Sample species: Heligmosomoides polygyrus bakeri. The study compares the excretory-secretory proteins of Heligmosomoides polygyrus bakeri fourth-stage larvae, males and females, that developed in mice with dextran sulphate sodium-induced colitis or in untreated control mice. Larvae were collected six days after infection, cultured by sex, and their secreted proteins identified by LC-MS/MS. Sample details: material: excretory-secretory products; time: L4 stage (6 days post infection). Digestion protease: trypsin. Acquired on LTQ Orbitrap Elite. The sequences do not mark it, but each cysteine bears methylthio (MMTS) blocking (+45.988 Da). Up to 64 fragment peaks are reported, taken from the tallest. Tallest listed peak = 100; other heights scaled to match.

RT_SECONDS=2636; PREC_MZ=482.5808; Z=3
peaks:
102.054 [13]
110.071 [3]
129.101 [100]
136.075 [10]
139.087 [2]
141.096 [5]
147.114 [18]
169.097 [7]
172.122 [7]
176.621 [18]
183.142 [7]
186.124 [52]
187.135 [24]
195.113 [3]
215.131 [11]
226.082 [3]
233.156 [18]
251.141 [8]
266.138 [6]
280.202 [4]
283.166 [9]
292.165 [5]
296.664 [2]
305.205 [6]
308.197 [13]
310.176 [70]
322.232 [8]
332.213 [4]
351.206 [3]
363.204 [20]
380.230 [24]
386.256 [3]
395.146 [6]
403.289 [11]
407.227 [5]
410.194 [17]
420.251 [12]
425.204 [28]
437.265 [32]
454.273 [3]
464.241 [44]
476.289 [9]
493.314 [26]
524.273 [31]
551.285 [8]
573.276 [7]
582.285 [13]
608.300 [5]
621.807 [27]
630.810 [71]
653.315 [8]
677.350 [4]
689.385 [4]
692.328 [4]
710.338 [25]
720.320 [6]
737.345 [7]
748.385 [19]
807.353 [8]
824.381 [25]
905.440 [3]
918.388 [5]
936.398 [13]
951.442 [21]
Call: GKPPIENGEVDYK
Reliability: secure
Calculated monoisotopic mass: 1444.7198 Da; Explained intensity: 65%; Bonds covered: 11 of 12; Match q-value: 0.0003; Order taken from the database: G1-K2
Identified fragments: E immonium = 102.054, y_1-H2O = 129.101, Y immonium = 136.075, y_1 = 147.114, b_2-NH3 = 169.097, b_2 = 186.124, int. PP = 195.113, y_2-H2O = 292.165, int. PPI = 308.197, y_2 = 310.176, b_4-NH3 = 363.204, b_4 = 380.230, y_3 = 425.204, b_5-NH3 = 476.289, b_5 = 493.314, y_4 = 524.273, int. PPIEN = 551.285, y_10-H2O++ = 573.276, y_10++ = 582.285, y_11-H2O++ = 621.807, y_11++ = 630.810, y_5 = 653.315, y_6-H2O = 692.328, y_6 = 710.338, y_7-NH3 = 807.353, y_7 = 824.381, b_9-NH3 = 905.440, y_8-NH3 = 936.398